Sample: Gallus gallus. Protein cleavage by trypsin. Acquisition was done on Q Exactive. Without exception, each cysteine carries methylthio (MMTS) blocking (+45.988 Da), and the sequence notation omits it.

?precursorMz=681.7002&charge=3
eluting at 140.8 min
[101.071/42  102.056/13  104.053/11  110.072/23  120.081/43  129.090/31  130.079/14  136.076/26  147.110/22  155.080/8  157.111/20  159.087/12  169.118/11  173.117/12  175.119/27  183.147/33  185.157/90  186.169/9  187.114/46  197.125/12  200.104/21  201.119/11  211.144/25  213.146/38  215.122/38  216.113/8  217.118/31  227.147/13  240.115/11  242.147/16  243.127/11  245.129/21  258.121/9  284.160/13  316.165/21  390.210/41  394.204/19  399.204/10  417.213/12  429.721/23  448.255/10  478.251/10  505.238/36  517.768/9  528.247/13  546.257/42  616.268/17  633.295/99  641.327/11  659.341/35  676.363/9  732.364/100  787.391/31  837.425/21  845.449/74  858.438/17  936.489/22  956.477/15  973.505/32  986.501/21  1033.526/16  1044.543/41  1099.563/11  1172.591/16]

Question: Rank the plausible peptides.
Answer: LVPFATELQAQLVQDSQR - 99%

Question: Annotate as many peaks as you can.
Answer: 732.364 is y6 | 633.295 is y5 | 845.449 is y7 | 120.081 is imm. F | 546.257 is int(PFATE) | 101.071 is imm. Q | 1044.543 is y9 | 390.210 is y3 | 505.238 is y4 | 659.341 is int(PFATEL) | 973.505 is y8 | 175.119 is y1 | 316.165 is int(PFA) | 616.268 is y5-NH3 | 858.438 is y15-H2O++ | 1172.591 is y10 | 956.477 is y8-NH3 | 102.056 is imm. E | 417.213 is int(PFAT) | 478.251 is y8-H2O++